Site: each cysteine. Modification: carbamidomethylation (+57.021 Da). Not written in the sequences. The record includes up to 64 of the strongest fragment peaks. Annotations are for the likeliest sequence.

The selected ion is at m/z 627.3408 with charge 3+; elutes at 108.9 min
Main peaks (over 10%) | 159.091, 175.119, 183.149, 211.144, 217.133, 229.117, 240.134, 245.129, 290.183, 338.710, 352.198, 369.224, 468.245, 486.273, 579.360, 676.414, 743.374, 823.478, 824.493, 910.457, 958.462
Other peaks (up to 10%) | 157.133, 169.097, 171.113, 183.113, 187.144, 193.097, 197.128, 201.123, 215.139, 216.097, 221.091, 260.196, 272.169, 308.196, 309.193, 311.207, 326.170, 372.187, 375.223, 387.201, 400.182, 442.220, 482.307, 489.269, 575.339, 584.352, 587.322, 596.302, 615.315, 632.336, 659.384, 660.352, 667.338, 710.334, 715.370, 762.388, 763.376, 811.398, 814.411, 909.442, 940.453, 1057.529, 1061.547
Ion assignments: 175.12 y1 +R; 272.17 y2 +P; 369.22 y3 +P; 482.31 y4 +L; 579.36 y5 +P; 290.18 y5(2+); 676.41 y6 +P; 338.71 y6(2+); 823.48 y7 +F; 245.13 b2 +FP; 387.20 b4 +AA; 486.27 b5 +V; 615.32 b6 +E; 743.37 b7 +Q; 814.41 b8 +A; 958.46 b10 +SG; 1057.53 b11 +V; 352.20 y3-NH3; 659.38 y6-NH3; 940.45 b10-H2O; 217.13 a2; 587.32 a6; 169.10 int. PA; 183.15 int. PL-CO; 201.12 int. VE-CO; 211.14 int. PL; 216.10 int. ASG; 229.12 int. VE; 240.13 int. PAA; 308.20 int. PPL; 468.25 int. PAAVE; 596.30 int. PAAVEQ
First choice: FPAAVEQASGVFPPLPPR (confidence 0.99)
Modified residues: none
Theoretical neutral mass: 1878.9992 Da
Mass error: +0.7 ppm
Cleavages seen: 14 of 17
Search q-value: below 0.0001
Organism: Ruegeria pomeroyi
Measured neutral mass: 1879.001 Da
Residues whose order the peaks leave open: F1-P2, S9-G10
Likely also present: VADNITAMSDGNLTVDLK, 3+, precursor 626.31. Ions: 171.11 b2; 260.20 y2; 375.22 y3; 400.18 b4; 575.34 y5; 1061.55 y10

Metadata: Species listed for the study: Alteromonas macleodii and Ruegeria pomeroyi DSS-3. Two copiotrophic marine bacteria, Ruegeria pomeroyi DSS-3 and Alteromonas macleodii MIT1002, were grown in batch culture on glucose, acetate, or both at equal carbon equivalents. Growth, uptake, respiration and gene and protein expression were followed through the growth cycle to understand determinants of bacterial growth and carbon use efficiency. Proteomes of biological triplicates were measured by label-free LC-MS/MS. Conditions of this sample: strain: DSS-3; material: cells; medium: acetate. The proteins were cleaved with trypsin. Tandem mass spectra were obtained on Orbitrap Fusion.